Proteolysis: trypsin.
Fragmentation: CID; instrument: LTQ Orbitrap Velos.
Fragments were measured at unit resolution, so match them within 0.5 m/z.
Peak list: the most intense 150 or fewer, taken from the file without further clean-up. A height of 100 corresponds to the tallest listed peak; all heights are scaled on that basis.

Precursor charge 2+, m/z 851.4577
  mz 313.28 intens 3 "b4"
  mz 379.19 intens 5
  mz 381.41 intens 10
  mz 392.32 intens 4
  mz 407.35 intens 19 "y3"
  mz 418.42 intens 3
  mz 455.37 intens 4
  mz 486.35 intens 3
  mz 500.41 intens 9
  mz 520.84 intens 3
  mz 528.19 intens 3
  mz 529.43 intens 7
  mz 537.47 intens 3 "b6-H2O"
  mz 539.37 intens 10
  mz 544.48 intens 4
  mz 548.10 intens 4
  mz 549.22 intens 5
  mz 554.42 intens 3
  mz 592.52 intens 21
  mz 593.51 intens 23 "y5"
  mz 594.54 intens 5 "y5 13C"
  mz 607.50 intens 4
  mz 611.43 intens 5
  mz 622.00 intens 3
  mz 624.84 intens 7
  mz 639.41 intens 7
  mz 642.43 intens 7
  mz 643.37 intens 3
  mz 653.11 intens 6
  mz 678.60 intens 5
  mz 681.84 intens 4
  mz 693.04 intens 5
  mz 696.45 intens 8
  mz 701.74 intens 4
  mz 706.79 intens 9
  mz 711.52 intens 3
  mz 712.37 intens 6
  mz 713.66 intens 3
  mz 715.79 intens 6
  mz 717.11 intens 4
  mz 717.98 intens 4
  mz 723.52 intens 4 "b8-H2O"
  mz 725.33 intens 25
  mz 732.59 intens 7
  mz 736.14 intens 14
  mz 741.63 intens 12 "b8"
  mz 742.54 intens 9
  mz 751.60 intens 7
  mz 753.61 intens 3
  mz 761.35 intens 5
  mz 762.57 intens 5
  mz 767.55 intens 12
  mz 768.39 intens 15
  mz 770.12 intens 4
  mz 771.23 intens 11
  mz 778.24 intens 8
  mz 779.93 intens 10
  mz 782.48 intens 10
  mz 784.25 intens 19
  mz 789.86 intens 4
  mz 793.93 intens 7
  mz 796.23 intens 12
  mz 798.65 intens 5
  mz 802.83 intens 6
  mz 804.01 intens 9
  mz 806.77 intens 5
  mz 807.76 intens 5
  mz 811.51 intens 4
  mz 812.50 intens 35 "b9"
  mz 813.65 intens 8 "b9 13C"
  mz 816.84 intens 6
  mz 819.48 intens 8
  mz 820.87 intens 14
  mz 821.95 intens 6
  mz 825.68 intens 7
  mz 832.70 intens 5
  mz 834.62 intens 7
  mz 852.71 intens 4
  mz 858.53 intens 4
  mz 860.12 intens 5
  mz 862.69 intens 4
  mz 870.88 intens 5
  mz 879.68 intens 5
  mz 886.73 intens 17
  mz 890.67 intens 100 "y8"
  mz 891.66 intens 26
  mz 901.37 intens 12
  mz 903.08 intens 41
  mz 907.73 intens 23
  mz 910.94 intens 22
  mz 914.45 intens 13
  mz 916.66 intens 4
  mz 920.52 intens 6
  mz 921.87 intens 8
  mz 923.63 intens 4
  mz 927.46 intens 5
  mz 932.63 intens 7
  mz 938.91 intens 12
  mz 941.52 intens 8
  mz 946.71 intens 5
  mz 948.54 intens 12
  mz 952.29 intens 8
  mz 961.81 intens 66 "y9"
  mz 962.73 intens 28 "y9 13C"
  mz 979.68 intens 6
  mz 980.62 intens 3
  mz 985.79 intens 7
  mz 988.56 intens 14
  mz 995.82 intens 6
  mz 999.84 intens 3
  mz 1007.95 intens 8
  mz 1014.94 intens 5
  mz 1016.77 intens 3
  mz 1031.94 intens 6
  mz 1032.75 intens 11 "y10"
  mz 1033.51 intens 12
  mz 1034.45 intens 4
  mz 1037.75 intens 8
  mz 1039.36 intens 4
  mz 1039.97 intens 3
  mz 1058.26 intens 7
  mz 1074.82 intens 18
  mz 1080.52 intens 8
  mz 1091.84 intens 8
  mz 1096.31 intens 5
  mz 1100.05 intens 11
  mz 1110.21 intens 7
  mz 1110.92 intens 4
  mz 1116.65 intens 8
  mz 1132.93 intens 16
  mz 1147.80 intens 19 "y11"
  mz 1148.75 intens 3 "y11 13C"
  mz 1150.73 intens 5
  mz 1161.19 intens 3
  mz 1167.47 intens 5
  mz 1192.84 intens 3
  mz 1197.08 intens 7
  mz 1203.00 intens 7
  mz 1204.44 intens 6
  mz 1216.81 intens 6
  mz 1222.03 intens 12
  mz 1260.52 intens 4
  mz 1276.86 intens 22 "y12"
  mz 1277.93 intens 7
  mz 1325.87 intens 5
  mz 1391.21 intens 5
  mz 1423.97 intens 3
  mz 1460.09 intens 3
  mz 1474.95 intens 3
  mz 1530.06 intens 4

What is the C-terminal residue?
That is lysine (K).

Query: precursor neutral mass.
With 1.00728 as the proton mass, (m/z − 1.00728) × 2 = 1700.901 Da.

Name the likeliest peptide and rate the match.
{"AVAAIEDAAPTVSVYPK": 0.99}

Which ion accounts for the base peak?
The identity of the m/z 890.67 peak is y8: the last 8 residues (PTVSVYPK), charge 1+.

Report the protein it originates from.
Histidinol-phosphate aminotransferase (hisC, P17736), residues 48 to 64.

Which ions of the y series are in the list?
y3, y5, y8, y9, y10, y11 and y12.